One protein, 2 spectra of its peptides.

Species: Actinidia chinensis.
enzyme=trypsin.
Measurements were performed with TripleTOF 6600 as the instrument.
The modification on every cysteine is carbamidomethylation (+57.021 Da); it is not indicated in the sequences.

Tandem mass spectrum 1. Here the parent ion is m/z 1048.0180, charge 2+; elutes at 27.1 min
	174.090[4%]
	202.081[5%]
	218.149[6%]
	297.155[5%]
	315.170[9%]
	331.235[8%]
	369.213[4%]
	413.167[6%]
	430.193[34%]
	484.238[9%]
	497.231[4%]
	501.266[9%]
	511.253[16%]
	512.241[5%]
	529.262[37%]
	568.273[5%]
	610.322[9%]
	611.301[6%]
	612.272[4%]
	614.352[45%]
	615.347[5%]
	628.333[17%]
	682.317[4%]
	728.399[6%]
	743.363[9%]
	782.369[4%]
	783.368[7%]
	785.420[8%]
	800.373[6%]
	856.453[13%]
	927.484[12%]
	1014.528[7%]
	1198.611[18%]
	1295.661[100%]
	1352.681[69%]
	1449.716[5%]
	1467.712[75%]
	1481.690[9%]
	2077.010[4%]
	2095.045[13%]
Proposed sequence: NSIDVVDGPPSSAAGNPGEIAK (confidence 99%)
Fragment ions: 174.090 a2 | 202.081 b2 | 218.149 y2 | 297.155 b3-H2O | 315.170 b3 | 331.235 y3 | 413.167 b4-NH3 | 430.193 b4 | 501.266 a5 | 511.253 b5-H2O | 512.241 b5-NH3 | 529.262 b5 | 610.322 b6-H2O | 611.301 b6-NH3 | 614.352 y6 | 628.333 b6 | 728.399 y7 | 743.363 b7 | 782.369 b8-H2O | 785.420 y8 | 800.373 b8 | 856.453 y9 | 927.484 y10 | 1014.528 y11 | 1198.611 y13 | 1295.661 y14 | 1352.681 y15 | 1449.716 y16-H2O | 1467.712 y16 | 1481.690 b16 | 2095.045 p

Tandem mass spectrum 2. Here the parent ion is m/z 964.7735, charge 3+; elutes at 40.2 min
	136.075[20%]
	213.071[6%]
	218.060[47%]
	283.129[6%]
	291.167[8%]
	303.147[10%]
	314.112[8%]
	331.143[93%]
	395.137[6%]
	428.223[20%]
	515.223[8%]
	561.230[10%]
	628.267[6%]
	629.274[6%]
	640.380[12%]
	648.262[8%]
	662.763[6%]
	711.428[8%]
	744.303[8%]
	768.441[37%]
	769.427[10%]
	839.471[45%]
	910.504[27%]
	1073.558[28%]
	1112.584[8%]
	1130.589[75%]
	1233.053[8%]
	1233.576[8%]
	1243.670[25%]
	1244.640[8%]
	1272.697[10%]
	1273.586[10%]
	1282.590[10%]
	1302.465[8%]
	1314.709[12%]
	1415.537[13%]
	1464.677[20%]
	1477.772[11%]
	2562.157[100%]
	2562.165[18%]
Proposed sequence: CGLPSNFDSNYCYALGYAAGALVHSGK (confidence 99%)
Fragment ions: 136.075 imm. Y | 218.060 b2 | 291.167 y3 | 303.147 a3 | 331.143 b3 | 395.137 internal CYA | 428.223 y4 | 515.223 b5 | 561.230 internal PSNFD | 629.274 b6 | 640.380 y6 | 648.262 internal PSNFDS | 711.428 y7 | 768.441 y8 | 839.471 y9 | 910.504 y10 | 1073.558 y11 | 1112.584 y12-H2O | 1130.589 y12 | 1233.053 y23²⁺ | 1243.670 y13 | 1314.709 y14 | 1415.537 b12 | 1477.772 y15 | 2562.165 y24

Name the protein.
Pyrophosphate--fructose 6-phosphate 1-phosphotransferase subunit beta (PFP-BETA, A0A2R6QCT0).

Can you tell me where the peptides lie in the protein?
NSIDVVDGPPSSAAGNPGEIAK (49-70), CGLPSNFDSNYCYALGYAAGALVHSGK (445-471).

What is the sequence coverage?
9%, that is 49 of 568 residues.